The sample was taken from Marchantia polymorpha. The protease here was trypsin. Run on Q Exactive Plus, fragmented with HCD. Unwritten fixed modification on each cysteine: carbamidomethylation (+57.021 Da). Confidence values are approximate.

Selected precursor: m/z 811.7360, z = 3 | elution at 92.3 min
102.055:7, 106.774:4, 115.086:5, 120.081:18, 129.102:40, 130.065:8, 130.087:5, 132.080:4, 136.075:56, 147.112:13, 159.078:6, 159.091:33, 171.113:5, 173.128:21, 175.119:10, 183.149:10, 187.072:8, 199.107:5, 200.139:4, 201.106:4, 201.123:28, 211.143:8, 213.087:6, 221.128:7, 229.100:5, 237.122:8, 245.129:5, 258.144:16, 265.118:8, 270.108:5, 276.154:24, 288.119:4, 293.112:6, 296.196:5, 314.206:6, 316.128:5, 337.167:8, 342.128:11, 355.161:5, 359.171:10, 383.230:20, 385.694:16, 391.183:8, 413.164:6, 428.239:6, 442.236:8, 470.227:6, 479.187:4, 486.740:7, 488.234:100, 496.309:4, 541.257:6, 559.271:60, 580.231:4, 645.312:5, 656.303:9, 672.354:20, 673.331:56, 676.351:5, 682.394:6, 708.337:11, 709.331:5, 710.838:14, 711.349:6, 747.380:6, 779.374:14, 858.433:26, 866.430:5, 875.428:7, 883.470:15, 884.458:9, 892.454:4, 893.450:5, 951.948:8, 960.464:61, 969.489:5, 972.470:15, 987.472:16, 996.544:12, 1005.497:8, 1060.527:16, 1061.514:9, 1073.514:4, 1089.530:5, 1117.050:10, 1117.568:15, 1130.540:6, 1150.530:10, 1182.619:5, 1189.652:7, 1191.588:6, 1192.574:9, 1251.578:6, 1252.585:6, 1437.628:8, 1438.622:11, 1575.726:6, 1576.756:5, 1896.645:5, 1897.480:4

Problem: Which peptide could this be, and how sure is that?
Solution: DAKPFNPLLGETYEWLAPDEK, 0.99

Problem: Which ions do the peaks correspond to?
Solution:
imm. E	102.055
imm. F	120.081
y1-H2O	129.102
y1-NH3	130.087
imm. Y	136.075
y1	147.112
a2	159.078
imm. W	159.091
int LG	171.113
int PL-CO	183.149
b2	187.072
int AK	200.139
int PL	211.143
int PD	213.087
int TY-CO	237.122
int PF	245.129
y2-H2O	258.144
int TY	265.118
int GET-H2O	270.108
y2	276.154
int GET	288.119
int YE	293.112
int EW	316.128
b6²⁺	337.167
int PDE	342.128
int PFN	359.171
b7²⁺	385.694
y3	391.183
int APDE	413.164
b8²⁺	442.236
y4-H2O	470.227
y4	488.234
y5-H2O	541.257
y5	559.271
b6-NH3	656.303
y6	672.354
b6	673.331
int PFNPLL	682.394
b14-H2O²⁺	779.374
y7	858.433
b8-NH3	866.430
b8	883.470
y8	987.472
b9	996.544
y9	1150.530
b11	1182.619
y10	1251.578
y10 iso1	1252.585
y12	1437.628
y12 iso1	1438.622

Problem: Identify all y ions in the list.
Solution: y1, y2, y3, y4, y5, y6, y7, y8, y9, y10 and y12.

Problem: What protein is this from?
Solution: PH domain-containing protein (AXG93_3437s1080, A0A176VZ43), residues 759 to 779.